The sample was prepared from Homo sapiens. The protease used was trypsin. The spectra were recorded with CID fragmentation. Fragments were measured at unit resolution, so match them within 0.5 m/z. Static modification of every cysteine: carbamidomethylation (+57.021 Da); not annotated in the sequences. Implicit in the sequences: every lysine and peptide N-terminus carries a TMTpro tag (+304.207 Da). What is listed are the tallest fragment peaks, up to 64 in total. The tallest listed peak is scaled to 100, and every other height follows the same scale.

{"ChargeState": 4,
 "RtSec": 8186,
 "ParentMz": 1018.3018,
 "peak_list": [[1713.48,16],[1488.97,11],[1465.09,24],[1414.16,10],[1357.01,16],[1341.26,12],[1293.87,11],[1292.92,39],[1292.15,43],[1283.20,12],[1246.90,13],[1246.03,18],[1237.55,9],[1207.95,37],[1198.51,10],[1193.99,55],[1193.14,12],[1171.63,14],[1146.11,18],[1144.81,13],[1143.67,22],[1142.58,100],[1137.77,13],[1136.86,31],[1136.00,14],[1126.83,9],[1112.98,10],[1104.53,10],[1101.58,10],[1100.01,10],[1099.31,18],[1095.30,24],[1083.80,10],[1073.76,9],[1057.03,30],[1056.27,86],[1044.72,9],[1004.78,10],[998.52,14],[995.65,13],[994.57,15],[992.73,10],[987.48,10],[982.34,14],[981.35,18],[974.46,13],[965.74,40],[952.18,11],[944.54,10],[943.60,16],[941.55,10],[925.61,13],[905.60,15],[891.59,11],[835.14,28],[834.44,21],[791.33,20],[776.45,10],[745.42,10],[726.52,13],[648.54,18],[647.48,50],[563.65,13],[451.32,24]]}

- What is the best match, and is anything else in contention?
  SAVM(+15.99)SFTVTDEPVYIDLTLSENKEEPVK
Probability correct: 99%
Competing matches: none in contention

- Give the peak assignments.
  y1 +K 451.32, y3 +PV 647.48, y4 +E 776.45, y5 +E 905.60, y7 2+ +NK 726.52, y11 2+ 941.55, y15 2+ 1193.99, y17 2+ +PV 1292.15, y19 2+ +DE 1414.16, b6 943.60, b7 +T 1044.72, b15 2+ 981.35, b17 2+ +DL 1095.30, b20 2+ +TLS 1246.03, b6-H2O 925.61, b18-H2O 2+ 1136.86, y3 M+1 648.54, b6 M+1 944.54